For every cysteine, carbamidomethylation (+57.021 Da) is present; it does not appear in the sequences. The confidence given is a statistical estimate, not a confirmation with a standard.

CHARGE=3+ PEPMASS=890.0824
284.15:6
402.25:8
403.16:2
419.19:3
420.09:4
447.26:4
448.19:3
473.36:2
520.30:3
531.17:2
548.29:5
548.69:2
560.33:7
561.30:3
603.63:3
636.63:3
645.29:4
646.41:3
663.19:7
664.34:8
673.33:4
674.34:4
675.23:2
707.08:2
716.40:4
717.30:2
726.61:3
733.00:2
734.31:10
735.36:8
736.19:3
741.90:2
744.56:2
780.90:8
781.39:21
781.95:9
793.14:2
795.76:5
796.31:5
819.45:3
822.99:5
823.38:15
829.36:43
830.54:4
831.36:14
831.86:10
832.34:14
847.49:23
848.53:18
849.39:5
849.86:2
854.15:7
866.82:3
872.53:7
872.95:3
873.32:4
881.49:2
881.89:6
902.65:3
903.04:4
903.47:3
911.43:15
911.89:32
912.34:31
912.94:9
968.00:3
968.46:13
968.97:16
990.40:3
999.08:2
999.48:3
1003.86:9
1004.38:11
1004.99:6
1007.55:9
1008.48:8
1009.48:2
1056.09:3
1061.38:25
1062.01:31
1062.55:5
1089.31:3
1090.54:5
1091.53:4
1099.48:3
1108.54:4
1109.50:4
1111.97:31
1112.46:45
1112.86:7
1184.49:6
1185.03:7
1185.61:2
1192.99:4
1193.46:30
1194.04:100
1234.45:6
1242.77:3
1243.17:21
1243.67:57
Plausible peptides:
- AIVYTDAICTPEECKEDLSAPASK - confident
Mods: only the fixed ones; Formula: C113H182N28O42S2; Calculated monoisotopic mass: 2667.2408 Da; Intensity explained: 25%; Backbone bonds with an ion: 12 of 23; Protein's organism: Prymnesium parvum; Residues whose order the peaks leave open: A1-V3, P11-D17, P21-K24
Fragment matches: 402.25 is y(4), 473.36 is y(5), 560.33 is y(6), 673.33 is y(7), 780.90 is y(14)^2+, 831.36 is y(15)^2+, 911.89 is y(16)^2+, 1003.86 is y(18)^2+, 1061.38 is y(19)^2+, 1111.97 is y(20)^2+, 1193.46 is y(21)^2+, 284.15 is b(3), 447.26 is b(4), 548.29 is b(5), 734.31 is b(7), 847.49 is b(8), 1007.55 is b(9), 1108.54 is b(10), 716.40 is b(7)-H2O, 403.16 is y(4) iso1, 561.30 is y(6) iso1, 717.30 is b(7)-H2O iso1

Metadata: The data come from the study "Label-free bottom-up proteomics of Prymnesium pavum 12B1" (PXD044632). The biological source of the sample is Prymnesium parvum. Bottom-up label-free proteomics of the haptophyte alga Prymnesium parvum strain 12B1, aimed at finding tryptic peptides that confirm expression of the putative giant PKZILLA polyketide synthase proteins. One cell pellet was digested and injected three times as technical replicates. Conditions of this sample: strain: 12B1; material: lyophilized cell pellet; extract: tryptic peptides (urea/SDS lysate). Peptides were generated by digestion with trypsin. The spectra come from Orbitrap Fusion, and fragmentation was by CID. Fragment tolerance: 0.5 m/z.